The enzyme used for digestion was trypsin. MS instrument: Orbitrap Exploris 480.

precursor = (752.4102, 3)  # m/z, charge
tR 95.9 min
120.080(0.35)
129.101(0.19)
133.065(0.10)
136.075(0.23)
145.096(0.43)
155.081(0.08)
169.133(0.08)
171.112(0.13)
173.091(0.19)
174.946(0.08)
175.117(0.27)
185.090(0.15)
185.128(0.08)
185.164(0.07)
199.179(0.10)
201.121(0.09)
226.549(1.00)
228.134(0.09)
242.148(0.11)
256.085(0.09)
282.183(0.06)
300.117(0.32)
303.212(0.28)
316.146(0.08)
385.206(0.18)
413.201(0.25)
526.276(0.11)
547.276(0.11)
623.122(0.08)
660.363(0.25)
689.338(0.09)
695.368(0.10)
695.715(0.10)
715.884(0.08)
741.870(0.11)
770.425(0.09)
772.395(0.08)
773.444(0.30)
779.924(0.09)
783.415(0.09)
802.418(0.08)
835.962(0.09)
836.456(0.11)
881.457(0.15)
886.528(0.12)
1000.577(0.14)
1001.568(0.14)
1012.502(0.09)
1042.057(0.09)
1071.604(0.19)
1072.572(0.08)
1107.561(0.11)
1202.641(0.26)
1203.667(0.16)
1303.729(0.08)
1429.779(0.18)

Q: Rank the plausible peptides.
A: TAPSDILQGAVMANLLLEDKR
Est. probability: 99%

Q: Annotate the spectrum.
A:
* 145.096 = a2+
* 300.117 = internal PSD
* 773.444 = y6+
* 303.212 = y2+
* 175.117 = y1+
* 1202.641 = y10+
* 413.201 = internal PSDI
* 660.363 = y5+
* 173.091 = b2+
* 1071.604 = y9+
* 1429.779 = y13+
* 1000.577 = y8+
* 886.528 = y7+
* 242.148 = a3+
* 547.276 = y4+
* 835.962 = y15++
* 1042.057 = y19++
* 770.425 = y14-H2O++
* 228.134 = internal GAV
* 155.081 = b2-H2O+
* 316.146 = internal SDI

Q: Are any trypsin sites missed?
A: It contains 1, located after K20.

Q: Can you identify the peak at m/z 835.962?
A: m/z 835.962 is identified as y15++, representing the last 15 residues (LQGAVMANLLLEDKR), charge 2+.